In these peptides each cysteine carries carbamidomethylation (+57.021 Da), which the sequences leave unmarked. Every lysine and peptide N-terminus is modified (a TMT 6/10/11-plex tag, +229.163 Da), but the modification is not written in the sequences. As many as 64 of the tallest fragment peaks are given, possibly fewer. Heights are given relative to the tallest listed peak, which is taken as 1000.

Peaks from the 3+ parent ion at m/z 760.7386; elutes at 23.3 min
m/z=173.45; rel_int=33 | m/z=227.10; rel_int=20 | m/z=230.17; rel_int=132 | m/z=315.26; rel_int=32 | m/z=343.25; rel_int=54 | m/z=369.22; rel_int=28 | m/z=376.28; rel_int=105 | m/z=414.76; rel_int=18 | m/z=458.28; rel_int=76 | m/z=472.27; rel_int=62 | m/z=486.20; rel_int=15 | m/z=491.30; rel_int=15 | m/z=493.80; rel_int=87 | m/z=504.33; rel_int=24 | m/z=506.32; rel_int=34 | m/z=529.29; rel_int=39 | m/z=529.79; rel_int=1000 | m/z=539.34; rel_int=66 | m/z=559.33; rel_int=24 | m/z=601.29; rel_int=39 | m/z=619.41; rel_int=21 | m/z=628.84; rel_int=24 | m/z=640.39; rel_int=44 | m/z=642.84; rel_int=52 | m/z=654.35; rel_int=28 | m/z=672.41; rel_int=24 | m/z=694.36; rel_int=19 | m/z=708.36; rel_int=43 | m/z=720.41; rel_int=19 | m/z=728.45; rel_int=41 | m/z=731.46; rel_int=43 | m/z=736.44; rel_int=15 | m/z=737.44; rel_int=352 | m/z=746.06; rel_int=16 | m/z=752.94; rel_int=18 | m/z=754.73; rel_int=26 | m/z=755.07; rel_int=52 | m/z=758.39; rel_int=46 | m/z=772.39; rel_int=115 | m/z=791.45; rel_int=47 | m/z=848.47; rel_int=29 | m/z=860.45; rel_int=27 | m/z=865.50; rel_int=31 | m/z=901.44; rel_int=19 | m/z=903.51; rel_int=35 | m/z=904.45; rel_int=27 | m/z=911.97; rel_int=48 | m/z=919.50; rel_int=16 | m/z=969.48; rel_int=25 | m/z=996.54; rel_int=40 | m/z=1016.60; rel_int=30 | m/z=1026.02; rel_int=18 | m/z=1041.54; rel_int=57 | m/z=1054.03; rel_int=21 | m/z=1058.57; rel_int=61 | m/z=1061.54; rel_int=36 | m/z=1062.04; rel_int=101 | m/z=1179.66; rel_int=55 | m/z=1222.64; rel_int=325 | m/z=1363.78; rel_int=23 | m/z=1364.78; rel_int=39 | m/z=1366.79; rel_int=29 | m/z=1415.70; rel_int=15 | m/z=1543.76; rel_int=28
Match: LDTLRDDPEMQPTYK (0.99)
Elemental formula: C94[13C]8H164N22[15N]2O32S; Calculated monoisotopic mass: 2279.1873 Da; Precursor mass error: +2.9 ppm; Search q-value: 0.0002; From protein: Radial spoke head protein 6 homolog A (RSPH6A, Q9H0K4); Neutral mass: 2279.194 Da
Annotated peaks: b7^2 = 529.79, y4 = 737.44, y8 = 1222.64, tag ion = 230.17, b11^2 = 772.39, y1 = 376.28, b2 = 458.28, y2 = 539.34, b6^2 = 472.27, b7 = 1058.57, b7-NH3 = 1041.54, b1 = 343.25, b9^2 = 642.84, precursor-NH3^3 = 755.07, y13^2 = 911.97, y3 = 640.39, b10^2 = 708.36, y6 = 996.54, a1 = 315.26, y5 = 865.50, y5-NH3 = 848.47, b11 = 1543.76, y4^2 = 369.22, precursor-H2O^3 = 754.73, y14^2 = 969.48, b3 = 559.33, b4 = 672.41, PE internal = 227.10, y4-NH3 = 720.41, b5^2 = 414.76, b10 = 1415.70, PEMQ internal = 486.20

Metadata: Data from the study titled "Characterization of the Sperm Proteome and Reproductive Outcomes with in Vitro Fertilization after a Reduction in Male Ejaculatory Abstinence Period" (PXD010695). Sampled organism(s): Homo sapiens. The study asks why semen from a short ejaculatory abstinence gives better sperm quality and IVF outcomes. Normal men gave a semen sample after 3–7 days of abstinence and a second one after 1–3 hours, and sperm proteomes and protein lysine modifications were compared between the two abstinence periods. Sample details: material: sperm from semen; clinical group: normal. The enzyme used for digestion was trypsin. Run on Orbitrap Fusion, fragmented with HCD.